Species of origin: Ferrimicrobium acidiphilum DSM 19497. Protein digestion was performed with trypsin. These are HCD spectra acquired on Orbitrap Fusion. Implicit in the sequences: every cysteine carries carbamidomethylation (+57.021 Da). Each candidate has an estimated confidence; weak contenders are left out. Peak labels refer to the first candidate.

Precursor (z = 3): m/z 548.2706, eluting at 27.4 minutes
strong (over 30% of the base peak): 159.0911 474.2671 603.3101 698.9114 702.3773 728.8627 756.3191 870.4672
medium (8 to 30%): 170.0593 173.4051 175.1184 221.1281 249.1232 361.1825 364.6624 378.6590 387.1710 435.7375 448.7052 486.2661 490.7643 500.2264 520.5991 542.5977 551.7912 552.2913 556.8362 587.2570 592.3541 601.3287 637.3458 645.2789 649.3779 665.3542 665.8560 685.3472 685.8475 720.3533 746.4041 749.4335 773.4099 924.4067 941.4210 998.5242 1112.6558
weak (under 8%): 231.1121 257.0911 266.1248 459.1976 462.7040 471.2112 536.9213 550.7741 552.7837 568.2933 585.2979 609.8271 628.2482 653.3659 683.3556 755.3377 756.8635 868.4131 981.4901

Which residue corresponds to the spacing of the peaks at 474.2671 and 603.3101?
For a gap of 129.0430, the match is glutamate (E), with residue mass 129.0426.

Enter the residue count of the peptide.
The peptide has 14 residues.

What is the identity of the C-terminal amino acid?
R = arginine.

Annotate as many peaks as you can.
175.1184: y1, 361.1825: y3, 474.2671: y4, 603.3101: y5, 702.3773: y6, 773.4099: y7, 870.4672: y8, 435.7375: y8(2+), 998.5242: y9, 568.2933: y10(2+), 685.3472: y12(2+), 728.8627: y13(2+), 645.2789: b5, 387.1710: b6(2+), 941.4210: b8, 471.2112: b8(2+), 585.2979: y5-H2O, 981.4901: y9-NH3, 490.7643: y9-H2O(2+), 720.3533: y13-NH3(2+), 378.6590: b6-NH3(2+), 924.4067: b8-NH3, 462.7040: b8-NH3(2+), 542.5977: parent-NH3(3+), 266.1248: HQ internal, 459.1976: SYAH internal, 500.2264: YAHQ internal, 159.0911: imm. W, 685.8475: y12(2+) iso1

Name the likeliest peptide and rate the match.
WSYAHQPAVELADR
Confidence: 99%

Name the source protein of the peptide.
L-lysine--8-amino-7-oxononanoate transaminase (bioK1, A0A0D8FYE0), residues 84 to 97.

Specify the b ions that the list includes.
b5, b6 and b8.

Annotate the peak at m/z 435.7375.
At m/z 435.7375: y8(2+), corresponding to the last 8 residues (PAVELADR), charge 2+.

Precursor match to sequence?
Since the calculated m/z is 548.2706, the error works out to 0.0 ppm.